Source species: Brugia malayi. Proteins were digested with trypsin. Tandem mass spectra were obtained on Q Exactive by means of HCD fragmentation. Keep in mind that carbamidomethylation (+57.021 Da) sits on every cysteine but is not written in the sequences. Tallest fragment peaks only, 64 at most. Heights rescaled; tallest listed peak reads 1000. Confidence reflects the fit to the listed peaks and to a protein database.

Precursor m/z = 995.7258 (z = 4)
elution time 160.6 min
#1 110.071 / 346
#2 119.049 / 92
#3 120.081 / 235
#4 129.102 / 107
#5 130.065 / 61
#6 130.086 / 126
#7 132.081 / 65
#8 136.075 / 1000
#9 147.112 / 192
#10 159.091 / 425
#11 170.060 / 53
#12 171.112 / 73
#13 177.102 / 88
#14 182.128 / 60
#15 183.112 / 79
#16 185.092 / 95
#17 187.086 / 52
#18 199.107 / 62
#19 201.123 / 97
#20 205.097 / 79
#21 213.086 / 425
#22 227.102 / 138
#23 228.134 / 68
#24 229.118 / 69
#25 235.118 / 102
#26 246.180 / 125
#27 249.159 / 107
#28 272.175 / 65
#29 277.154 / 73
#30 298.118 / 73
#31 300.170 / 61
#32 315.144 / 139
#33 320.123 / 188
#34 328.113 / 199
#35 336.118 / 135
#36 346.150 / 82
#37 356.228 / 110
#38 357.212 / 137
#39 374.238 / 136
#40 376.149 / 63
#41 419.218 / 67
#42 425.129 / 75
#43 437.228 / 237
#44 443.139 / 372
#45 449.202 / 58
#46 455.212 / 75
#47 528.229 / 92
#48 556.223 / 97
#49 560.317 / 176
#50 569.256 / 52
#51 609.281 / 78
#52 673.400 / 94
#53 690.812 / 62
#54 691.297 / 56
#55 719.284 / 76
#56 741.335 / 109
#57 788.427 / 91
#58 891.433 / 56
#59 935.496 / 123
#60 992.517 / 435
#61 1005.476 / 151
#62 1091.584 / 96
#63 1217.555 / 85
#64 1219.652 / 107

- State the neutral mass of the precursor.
  The calculation (m/z − 1.00728) × 4 returns 3978.874 Da.

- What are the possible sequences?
  WIHPEIDNPDYTPDDDLYLYGDIGAVGFDLWQVK 0.99

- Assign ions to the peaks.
  Imm-H = 110.071 | Imm-F = 120.081 | y1-H2O = 129.102 | y1-NH3 = 130.086 | Imm-Y = 136.075 | y1 = 147.112 | Imm-W = 159.091 | internal IG = 171.112 | internal GF-CO = 177.102 | internal PD-CO = 185.092 | internal TP = 199.107 | internal ID-CO = 201.123 | internal GF = 205.097 | internal PD = 213.086 | internal PE = 227.102 | internal QV = 228.134 | internal ID = 229.118 | internal HP = 235.118 | y2 = 246.180 | internal LY-CO = 249.159 | a2 = 272.175 | internal LY = 277.154 | b2 = 300.170 | internal WQ = 315.144 | internal GFD = 320.123 | internal PDD = 328.113 | internal YGD = 336.118 | y3-H2O = 356.228 | y3-NH3 = 357.212 | y3 = 374.238 | internal PDY = 376.149 | b3-H2O = 419.218 | b3 = 437.228 | internal PDDD = 443.139 | internal LYGD = 449.202 | internal PEID = 455.212 | internal PDDDL = 556.223 | y4 = 560.317 | internal PEIDN = 569.256 | b10^2 = 609.281 | y5 = 673.400 | b11^2 = 690.812 | internal PDDDLY = 719.284 | b12^2 = 741.335 | y6 = 788.427 | b7 = 891.433 | y7 = 935.496 | y8 = 992.517 | b8 = 1005.476 | y9 = 1091.584 | b10 = 1217.555 | y11 = 1219.652

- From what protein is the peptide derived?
  Calreticulin (bma-crt-1, A0A0J9XSV8), residues 304 to 337; number of other genes with the same peptide: 1.

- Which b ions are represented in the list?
  b2, b3, b7, b8, b10, b11 and b12.

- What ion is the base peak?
  Ion: Imm-Y. m/z: 136.075. Corresponds to the immonium ion of tyrosine.

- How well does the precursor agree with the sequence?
  Computed m/z 995.7230, giving +2.8 ppm error.